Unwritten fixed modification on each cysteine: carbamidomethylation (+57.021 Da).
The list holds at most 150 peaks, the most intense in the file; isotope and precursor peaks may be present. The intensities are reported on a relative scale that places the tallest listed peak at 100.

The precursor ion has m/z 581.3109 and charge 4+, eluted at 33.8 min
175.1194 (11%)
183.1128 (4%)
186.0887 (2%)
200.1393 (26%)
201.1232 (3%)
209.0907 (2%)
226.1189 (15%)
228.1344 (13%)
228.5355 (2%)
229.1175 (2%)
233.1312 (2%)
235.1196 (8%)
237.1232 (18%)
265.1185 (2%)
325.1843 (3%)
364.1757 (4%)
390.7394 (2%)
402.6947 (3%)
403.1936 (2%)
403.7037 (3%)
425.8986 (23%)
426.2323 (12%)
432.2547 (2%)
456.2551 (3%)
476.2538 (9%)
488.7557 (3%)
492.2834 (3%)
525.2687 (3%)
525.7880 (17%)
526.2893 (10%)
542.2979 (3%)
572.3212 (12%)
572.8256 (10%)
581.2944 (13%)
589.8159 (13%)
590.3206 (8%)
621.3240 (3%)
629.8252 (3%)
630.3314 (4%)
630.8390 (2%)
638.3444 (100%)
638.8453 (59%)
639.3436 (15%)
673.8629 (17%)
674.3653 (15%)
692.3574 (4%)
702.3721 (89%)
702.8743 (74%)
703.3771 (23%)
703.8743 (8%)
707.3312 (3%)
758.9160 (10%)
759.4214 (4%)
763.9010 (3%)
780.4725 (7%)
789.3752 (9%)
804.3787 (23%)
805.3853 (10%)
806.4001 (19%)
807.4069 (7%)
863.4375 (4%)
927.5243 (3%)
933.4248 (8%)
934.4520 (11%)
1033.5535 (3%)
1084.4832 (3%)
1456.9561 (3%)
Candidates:
#1 TYKVEANIGAPQVAYRESLGR 99%
Mods: none
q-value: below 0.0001
Species: Caulobacter vibrioides
Stretches of unproven order: T1-Y2, K3-V4, A14-E17, S18-G20
Peak assignments:
638.34	y11(2+)
702.37	y13(2+)
702.87	y13(2+)+i
638.85	y11(2+)+i
200.14	internal NI-28
425.90	y11(3+)
703.38	y13(2+)+2i
806.40	b7
237.12	a2
525.79	y9(2+)
673.86	y12(2+)
674.37	y12(2+)+i
226.12	internal PQ
639.34	y11(2+)+2i
589.82	y10(2+)
228.13	internal NI
426.23	y11(3+)+i
175.12	y1
758.92	y14(2+)
526.29	y9(2+)+i
789.38	b7-17
476.25	y8(2+)
590.32	y10(2+)+i
703.87	y13(2+)+3i
807.41	b7+i
183.11	internal SL-18
759.42	y14(2+)+i
630.33	y11-17(2+)+i
692.36	b6
863.44	y7-17
403.70	b7(2+)
629.83	y11-17(2+)
621.32	b5
488.76	b9(2+)
325.18	internal PQV
492.28	b4
201.12	internal SL
630.84	y11-17(2+)+2i
265.12	b2
229.12	internal VE
432.25	y4
186.09	internal AN

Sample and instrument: Species of origin: Caulobacter vibrioides. Protease: trypsin. Fragmentation: HCD; instrument: Q Exactive Plus.